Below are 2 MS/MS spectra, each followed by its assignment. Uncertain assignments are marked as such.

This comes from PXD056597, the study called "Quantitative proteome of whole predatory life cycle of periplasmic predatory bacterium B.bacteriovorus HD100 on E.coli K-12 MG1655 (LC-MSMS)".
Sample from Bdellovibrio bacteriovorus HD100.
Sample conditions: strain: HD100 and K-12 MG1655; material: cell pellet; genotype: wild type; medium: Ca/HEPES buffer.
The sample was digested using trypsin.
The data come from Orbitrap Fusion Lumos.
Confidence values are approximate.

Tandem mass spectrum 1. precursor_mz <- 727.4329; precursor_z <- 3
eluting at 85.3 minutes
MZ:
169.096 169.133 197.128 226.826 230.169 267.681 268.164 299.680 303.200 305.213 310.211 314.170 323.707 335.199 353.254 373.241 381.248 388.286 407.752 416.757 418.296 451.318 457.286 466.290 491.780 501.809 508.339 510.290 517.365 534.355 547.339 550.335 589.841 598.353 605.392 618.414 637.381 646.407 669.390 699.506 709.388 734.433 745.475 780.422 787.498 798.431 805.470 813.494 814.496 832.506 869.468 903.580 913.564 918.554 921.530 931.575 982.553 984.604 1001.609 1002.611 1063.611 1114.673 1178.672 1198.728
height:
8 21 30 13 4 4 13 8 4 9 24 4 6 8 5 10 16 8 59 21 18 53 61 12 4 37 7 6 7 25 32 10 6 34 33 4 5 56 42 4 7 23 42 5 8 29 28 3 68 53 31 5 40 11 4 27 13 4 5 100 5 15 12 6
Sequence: (tmtpro)-IEVVSVAPVLAEAM(ox)K(tmtpro)
ID confidence: confident
Matched peaks:
1002.61	b7+
814.50	b5-H2O+
646.41	b3+
451.32	y1+
832.51	b5+
745.48	b4+
669.39	y3+
913.56	b6-H2O+
598.35	y2+
605.39	y3-CH4SO+
547.34	b2+
869.47	y5+
197.13	internal PV
798.43	y4+
805.47	y5-CH4SO+
931.58	b6+
534.36	y2-CH4SO+
310.21	internal PVL
734.43	y4-CH4SO+
169.13	internal PV-CO
418.30	b1+
381.25	internal APVL
1114.67	y8-CH4SO+
268.16	internal VAP
982.55	y6+
1178.67	y8+
918.55	y6-CH4SO+
305.21	whole tag
169.10	internal AP
335.20	y3++
299.68	y2++
510.29	internal PVLAE
589.84	y8++
1198.73	b9+
1063.61	y7-H2O+
780.42	y4-H2O+
903.58	a6+
267.68	y2-CH4SO++
491.78	y6++
618.41	a3+
314.17	internal LAE
303.20	y3-CH4SO++
984.60	b7-H2O+

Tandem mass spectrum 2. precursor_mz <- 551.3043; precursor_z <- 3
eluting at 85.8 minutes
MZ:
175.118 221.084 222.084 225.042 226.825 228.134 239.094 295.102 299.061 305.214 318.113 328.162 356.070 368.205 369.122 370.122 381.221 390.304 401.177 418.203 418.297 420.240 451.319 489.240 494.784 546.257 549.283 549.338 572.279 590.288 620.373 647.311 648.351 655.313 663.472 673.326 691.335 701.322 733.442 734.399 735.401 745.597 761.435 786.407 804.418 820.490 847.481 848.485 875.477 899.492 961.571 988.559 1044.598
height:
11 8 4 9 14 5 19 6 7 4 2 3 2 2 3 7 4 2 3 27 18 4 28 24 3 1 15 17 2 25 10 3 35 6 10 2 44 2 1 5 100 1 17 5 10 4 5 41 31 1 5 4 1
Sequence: (tmtpro)-LMADLLTTAGADR
ID confidence: tentative
Close rivals: (tmtpro)-LMADLITTAGADR [tentative]
Matched peaks for the first candidate:
735.40	b4+
691.34	y7+
848.49	b5+
418.20	y4+
590.29	y6+
489.24	y5+
418.30	b1+
549.34	b2+
175.12	y1+
804.42	y8+
620.37	b3+
786.41	y8-H2O+
961.57	b6+
820.49	a5+
305.21	whole tag
401.18	y4-NH3+
390.30	a1+
673.33	y7-H2O+
318.11	internal MAD
572.28	y6-H2O+
899.49	y9-H2O+
1044.60	b7-H2O+